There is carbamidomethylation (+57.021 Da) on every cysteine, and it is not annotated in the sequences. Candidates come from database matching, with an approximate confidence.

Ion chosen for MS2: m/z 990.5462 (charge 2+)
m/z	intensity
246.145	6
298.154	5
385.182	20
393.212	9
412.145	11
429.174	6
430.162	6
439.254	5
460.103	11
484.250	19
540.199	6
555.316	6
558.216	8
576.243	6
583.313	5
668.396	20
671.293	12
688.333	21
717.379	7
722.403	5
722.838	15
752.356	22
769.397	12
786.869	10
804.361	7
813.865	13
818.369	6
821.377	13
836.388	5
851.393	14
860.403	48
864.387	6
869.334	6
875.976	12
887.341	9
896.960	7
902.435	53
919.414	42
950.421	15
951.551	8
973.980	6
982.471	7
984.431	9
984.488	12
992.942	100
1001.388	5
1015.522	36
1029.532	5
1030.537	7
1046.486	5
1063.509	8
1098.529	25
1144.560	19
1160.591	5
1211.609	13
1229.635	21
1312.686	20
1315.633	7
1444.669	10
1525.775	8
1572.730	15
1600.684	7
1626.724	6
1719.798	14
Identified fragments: 1029.532 [y9], 1312.686 [y12], 875.976 [y16++], 555.316 [b5], 668.396 [b6], 951.551 [b9]
Peptide: TKPLDIPSVPILPMDTSR
Certainty: 0.60
Close rivals: none of these, 0.40
Observed mass: 1979.078 Da

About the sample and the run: The biological source of the sample is Arabidopsis thaliana. The sample: extract: IgG bead affinity purification, in-gel tryptic digest. Proteins were subjected to digestion with trypsin. Recorded on maXis.